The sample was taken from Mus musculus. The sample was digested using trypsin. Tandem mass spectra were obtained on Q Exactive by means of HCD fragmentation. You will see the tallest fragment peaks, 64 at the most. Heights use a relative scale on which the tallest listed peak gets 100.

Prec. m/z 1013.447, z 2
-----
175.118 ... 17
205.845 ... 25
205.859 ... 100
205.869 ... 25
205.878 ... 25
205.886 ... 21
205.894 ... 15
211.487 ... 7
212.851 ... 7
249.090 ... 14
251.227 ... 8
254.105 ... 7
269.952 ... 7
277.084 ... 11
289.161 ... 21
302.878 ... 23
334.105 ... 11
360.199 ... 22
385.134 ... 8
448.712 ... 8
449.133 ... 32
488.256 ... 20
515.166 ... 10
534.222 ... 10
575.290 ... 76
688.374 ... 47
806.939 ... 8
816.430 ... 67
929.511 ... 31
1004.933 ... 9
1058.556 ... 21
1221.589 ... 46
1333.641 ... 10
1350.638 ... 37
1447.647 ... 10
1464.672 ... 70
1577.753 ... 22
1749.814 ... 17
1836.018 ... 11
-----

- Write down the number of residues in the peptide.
  Residue count: 17.

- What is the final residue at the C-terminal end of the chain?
  Arginine, written R.

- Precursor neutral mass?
  Multiplying (m/z − 1.00728) by 2 gives a neutral mass of 2024.879 Da.

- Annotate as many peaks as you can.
  y1 +R = 175.118; y2 +N = 289.161; y3 +A = 360.199; y4 +Q = 488.256; y5 +S = 575.290; y6 +L = 688.374; y7 +Q = 816.430; y8 +I = 929.511; y9 +E = 1058.556; y10 +M[Dioxidation] = 1221.589; y11 +E = 1350.638; y12 +N = 1464.672; y13 +L = 1577.753; y15 +GD = 1749.814; b2 +M[Oxidation]E = 277.084; b3 +G = 334.105; b4 +D = 449.133; y12-NH3 = 1447.647; b4-CH4SO = 385.134; a2 = 249.090; precursor-NH3 2+ = 1004.933; int M[Dioxidation]EIQ = 534.222

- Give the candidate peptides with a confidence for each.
  M[Oxidation]EGDLNEM[Dioxidation]EIQLSQANR
Confidence: 90%

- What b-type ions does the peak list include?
  b2, b3 and b4.

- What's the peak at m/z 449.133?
  The ion b4 accounts for m/z 449.133: the first 4 residues (MEGD), charge 1+.

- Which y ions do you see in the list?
  y1, y2, y3, y4, y5, y6, y7, y8, y9, y10, y11, y12, y13 and y15.

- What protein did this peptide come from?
  Myosin-6 (Myh6, Q02566), residues 1620 to 1636 (not unique: other genes encoding it, 1).